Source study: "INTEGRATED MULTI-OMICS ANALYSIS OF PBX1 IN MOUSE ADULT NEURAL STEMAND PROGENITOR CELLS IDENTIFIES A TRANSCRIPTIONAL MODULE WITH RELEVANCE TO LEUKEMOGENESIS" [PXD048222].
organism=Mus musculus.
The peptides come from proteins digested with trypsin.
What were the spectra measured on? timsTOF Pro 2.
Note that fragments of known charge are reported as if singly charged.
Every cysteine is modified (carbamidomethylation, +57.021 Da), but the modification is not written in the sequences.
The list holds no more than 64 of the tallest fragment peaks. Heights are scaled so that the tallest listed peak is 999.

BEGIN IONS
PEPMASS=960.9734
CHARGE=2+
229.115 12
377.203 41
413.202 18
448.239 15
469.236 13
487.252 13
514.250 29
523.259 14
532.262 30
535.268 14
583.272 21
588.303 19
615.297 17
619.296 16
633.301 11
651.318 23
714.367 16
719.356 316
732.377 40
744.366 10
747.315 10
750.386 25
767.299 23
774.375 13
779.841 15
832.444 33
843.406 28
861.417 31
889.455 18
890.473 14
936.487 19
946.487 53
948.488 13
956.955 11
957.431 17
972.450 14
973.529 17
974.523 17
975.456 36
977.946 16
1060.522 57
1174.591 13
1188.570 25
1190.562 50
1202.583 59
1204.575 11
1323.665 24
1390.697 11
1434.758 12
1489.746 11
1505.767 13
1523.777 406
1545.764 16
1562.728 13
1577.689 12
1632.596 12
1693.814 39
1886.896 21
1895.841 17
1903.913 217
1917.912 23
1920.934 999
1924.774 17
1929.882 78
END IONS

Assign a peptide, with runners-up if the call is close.
VETTTSLENGGLPSSAETK (near certain)

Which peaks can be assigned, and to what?
377.203 (y(3)) | 448.239 (y(4)) | 535.268 (y(5)) | 719.356 (y(7)) | 832.444 (y(8)) | 889.455 (y(9)) | 946.487 (y(10)) | 1060.522 (y(11)) | 229.115 (b(2)) | 532.262 (b(5)) | 619.296 (b(6)) | 732.377 (b(7)) | 861.417 (b(8)) | 975.456 (b(9)) | 1202.583 (b(12)) | 413.202 (b(4)-H2O) | 514.250 (b(5)-H2O) | 714.367 (b(7)-H2O) | 843.406 (b(8)-H2O) | 1174.591 (a(12)) | 1920.934 (parent)

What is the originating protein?
Clustered mitochondria protein homolog (Cluh, Q5SW19), residues 636 to 654.

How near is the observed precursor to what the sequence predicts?
Computed m/z 960.9735, giving -0.1 ppm error.

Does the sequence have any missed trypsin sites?
Zero missed sites.